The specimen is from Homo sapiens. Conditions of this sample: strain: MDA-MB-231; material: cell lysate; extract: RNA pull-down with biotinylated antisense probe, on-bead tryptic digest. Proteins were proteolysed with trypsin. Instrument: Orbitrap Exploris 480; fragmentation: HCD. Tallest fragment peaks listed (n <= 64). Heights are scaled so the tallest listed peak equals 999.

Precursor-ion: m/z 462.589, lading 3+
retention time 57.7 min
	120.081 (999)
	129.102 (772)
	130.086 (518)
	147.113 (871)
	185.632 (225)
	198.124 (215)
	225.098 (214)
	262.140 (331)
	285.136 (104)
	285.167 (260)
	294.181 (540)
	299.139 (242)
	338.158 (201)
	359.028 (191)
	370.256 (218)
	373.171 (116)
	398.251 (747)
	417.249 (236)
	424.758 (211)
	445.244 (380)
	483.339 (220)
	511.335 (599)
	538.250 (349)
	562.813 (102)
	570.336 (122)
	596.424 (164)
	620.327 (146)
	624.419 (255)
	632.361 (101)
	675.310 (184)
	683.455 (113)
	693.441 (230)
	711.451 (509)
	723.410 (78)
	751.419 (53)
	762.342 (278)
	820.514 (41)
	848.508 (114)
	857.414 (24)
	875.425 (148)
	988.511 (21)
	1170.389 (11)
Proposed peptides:
1. RQIILSHFEDK (confident)
Theoretical neutral mass: 1384.7463 Da
Intensity explained: 79%
Order not fixed by the main ion series: R1-Q2, F8-E9
Annotated peaks: immonium F at 120.08, y1-H2O at 129.10, y1-NH3 at 130.09, y1 at 147.11, SH internal at 225.10, y2 at 262.14, HF internal at 285.14, b2 at 285.17, y5(2+) at 338.16, a3 at 370.26, y3-H2O at 373.17, b3 at 398.25, b7(2+) at 424.76, a4 at 483.34, b4 at 511.34, y4 at 538.25, b9(2+) at 562.81, a5 at 596.42, b10(2+) at 620.33, b5 at 624.42, y5 at 675.31, a6 at 683.46, b6-H2O at 693.44, b6 at 711.45, y6 at 762.34, a7 at 820.51, b7 at 848.51, y7-H2O at 857.41, y7 at 875.43, y8 at 988.51